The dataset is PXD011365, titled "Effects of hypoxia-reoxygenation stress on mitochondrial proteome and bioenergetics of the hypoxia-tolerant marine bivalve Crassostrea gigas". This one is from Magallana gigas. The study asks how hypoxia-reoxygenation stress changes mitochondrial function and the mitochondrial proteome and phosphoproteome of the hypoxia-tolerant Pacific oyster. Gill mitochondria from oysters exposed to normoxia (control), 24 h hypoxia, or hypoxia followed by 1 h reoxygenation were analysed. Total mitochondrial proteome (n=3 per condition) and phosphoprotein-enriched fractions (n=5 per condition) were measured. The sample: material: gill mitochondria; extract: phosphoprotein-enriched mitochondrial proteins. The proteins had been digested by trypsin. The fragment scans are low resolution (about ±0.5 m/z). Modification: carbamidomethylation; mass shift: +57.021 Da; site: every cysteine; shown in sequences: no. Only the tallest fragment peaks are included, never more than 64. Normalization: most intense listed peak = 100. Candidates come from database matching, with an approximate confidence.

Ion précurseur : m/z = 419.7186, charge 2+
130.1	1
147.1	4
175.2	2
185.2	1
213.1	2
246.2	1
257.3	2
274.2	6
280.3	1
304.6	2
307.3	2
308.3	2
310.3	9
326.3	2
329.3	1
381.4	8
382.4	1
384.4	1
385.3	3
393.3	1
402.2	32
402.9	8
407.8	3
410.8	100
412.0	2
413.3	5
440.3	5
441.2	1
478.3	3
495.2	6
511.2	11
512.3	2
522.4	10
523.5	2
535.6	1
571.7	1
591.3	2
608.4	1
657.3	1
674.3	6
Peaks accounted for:
147.1  y1+
310.3  y2+
381.4  y3+
382.4  y3+ isotope
410.8  parent-H2O++
440.3  b4-H2O+
478.3  y4-NH3+
495.2  y4+
511.2  b5-H2O+
674.3  b6-H2O+
Top candidate: ETLNAYK 0.99
Calculated mass: 837.4232 Da
Error: -0.7 ppm
Matched intensity: 60%
Backbone bonds with an ion: 4 of 6
Protein match: Small ribosomal subunit protein mS35 mitochondrial conserved domain-containing protein (A0A8W8JKB5)
Residues the ladder does not order: E1-L3